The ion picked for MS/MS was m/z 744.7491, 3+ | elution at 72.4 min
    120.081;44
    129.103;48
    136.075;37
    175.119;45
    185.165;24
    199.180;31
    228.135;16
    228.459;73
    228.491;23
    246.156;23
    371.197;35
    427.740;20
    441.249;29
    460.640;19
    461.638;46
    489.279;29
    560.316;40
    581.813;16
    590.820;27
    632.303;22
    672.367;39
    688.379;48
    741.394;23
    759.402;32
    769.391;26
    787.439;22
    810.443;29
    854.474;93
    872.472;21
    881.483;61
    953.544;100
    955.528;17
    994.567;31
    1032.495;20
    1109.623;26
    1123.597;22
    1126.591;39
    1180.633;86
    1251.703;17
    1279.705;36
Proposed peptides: no peptide assigned
Measured neutral mass: 2231.225 Da

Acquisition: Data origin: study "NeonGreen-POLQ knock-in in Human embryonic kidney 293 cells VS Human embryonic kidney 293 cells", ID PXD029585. The sample comes from Homo sapiens. Sample details: strain: HEK-293T; material: nuclear extract; extract: mNeonGreen-Trap immunoprecipitation. The peptides come from proteins digested with trypsin. Instrument: Orbitrap Exploris 480, HCD.